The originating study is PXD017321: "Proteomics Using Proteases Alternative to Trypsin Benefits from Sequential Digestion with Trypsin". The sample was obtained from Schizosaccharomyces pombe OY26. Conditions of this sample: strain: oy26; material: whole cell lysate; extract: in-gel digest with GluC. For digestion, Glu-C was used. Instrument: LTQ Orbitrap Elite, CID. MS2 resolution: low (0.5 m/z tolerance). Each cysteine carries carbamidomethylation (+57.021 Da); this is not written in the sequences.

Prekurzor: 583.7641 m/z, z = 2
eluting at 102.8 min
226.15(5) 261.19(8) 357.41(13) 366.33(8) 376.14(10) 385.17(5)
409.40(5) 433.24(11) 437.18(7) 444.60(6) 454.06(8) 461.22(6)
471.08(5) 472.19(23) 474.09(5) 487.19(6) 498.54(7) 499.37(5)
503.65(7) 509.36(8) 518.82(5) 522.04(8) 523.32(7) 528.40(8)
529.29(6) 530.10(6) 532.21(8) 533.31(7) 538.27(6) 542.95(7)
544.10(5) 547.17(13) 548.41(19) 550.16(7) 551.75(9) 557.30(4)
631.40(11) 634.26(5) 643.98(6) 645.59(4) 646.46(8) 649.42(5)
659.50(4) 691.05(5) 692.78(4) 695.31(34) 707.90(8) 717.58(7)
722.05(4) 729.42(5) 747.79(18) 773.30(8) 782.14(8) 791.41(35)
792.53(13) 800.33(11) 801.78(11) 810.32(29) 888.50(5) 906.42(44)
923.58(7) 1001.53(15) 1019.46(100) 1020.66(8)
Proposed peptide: ATALDDGFDIE
Confidence in the match: high, 99%
Calculated mass: 1165.5139 Da
Error: -0.2 ppm
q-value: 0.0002
Order not shown by the fragments: A1-L4, D6-G7
Identified fragments: 226.15 -> b3-H2O, 261.19 -> y2, 357.41 -> b4, 376.14 -> y3, 472.19 -> b5, 523.32 -> y4, 695.31 -> y6, 773.30 -> b8-H2O, 791.41 -> b8, 792.53 -> b8 iso1, 810.32 -> y7, 906.42 -> b9, 1001.53 -> b10-H2O, 1019.46 -> b10, 1020.66 -> b10 iso1